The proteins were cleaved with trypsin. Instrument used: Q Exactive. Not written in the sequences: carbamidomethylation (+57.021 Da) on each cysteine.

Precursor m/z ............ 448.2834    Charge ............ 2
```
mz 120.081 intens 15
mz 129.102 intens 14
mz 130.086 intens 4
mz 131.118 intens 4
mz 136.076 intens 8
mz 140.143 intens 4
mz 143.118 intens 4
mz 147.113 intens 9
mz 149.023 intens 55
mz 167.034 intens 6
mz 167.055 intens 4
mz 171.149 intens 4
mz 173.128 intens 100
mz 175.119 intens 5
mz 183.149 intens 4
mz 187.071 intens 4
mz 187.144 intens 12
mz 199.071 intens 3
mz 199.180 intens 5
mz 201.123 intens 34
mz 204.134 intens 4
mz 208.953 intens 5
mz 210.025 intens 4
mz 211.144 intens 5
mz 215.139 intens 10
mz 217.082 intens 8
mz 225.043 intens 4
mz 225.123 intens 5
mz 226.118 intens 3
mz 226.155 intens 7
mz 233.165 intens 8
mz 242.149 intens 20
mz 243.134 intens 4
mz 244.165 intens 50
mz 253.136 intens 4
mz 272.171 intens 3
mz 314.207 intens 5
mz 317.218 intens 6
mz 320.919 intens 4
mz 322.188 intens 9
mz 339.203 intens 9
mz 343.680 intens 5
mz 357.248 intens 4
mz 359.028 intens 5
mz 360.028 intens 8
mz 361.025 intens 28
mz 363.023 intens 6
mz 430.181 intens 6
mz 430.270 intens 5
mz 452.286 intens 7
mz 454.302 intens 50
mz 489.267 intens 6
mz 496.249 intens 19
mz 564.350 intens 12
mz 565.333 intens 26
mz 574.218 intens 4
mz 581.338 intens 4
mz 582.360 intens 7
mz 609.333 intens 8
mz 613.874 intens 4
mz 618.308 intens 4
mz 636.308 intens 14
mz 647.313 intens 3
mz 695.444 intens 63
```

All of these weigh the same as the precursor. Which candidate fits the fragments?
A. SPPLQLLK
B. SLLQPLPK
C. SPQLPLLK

Answer: B (SLLQPLPK). Matched b and y ion counts: 1 for A, 8 for B and 1 for C.

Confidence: confident
Ion assignments: 147.113 [y1 +K] | 244.165 [y2 +P] | 357.248 [y3 +L] | 454.302 [y4 +P] | 582.360 [y5 +Q] | 695.444 [y6 +L] | 201.123 [b2 +SL] | 314.207 [b3 +L] | 129.102 [y1-H2O] | 130.086 [y1-NH3] | 226.155 [y2-H2O] | 565.333 [y5-NH3] | 173.128 [a2] | 183.149 [internal PL-CO] | 211.144 [internal PL] | 226.118 [internal QP] | 242.149 [internal LQ] | 339.203 [internal LQP] | 452.286 [internal LLQP]